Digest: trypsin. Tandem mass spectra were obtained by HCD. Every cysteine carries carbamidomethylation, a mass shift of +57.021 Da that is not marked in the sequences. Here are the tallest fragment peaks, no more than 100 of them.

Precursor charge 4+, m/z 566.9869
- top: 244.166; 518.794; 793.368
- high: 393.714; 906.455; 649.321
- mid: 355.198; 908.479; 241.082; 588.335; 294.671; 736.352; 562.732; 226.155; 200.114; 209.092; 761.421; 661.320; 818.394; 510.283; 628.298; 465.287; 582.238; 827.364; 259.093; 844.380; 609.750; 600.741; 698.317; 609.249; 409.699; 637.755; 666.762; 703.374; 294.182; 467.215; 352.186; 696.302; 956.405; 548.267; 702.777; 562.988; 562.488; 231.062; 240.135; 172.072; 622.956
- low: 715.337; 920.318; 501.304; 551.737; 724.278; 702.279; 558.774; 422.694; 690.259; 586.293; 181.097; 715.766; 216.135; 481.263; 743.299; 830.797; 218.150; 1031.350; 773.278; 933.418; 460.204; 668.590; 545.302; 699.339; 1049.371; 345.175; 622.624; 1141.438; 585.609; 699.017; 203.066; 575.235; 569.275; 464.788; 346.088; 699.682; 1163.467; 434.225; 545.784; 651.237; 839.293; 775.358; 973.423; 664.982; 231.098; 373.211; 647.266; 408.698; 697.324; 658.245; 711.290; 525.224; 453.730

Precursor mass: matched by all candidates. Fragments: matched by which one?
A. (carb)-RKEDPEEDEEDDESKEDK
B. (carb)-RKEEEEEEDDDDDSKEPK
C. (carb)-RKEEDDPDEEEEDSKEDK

Answer: B

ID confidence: 0.99
Fragment matches:
mz,ion
244.17,y(2) +PK
373.21,y(3) +E
501.30,y(4) +K
588.34,y(5) +S
294.67,y(5)^2+
352.19,y(6)^2+ +D
818.39,y(7) +D
409.70,y(7)^2+
933.42,y(8) +D
467.22,y(8)^2+
1163.47,y(10) +DD
582.24,y(10)^2+
200.11,b(1) +(carb)-R
586.29,b(4) +KEE
715.34,b(5) +E
844.38,b(6) +E
422.69,b(6)^2+
973.42,b(7) +E
551.74,b(8)^2+ +E
609.25,b(9)^2+ +D
666.76,b(10)^2+ +D
724.28,b(11)^2+ +D
226.16,y(2)-H2O
355.20,y(3)-H2O
637.76,y(11)-H2O^2+
702.28,y(12)-H2O^2+
697.32,b(5)-H2O
698.32,b(5)-NH3
956.41,b(7)-NH3
600.74,b(9)-NH3^2+
658.25,b(10)-NH3^2+
715.77,b(11)-NH3^2+
773.28,b(12)-NH3^2+
830.80,b(13)-NH3^2+
562.49,prec-H2O^4+
562.73,prec-NH3^4+
203.07,int. DS
216.14,int. SK
231.06,int. DD
231.10,int. EE-CO
241.08,int. EE-H2O
259.09,int. EE
345.18,int. SKE
346.09,int. DDD
460.20,int. DSKE
562.99,prec-NH3^4+ M+1
609.75,b(9)^2+ M+1
702.78,y(12)-H2O^2+ M+1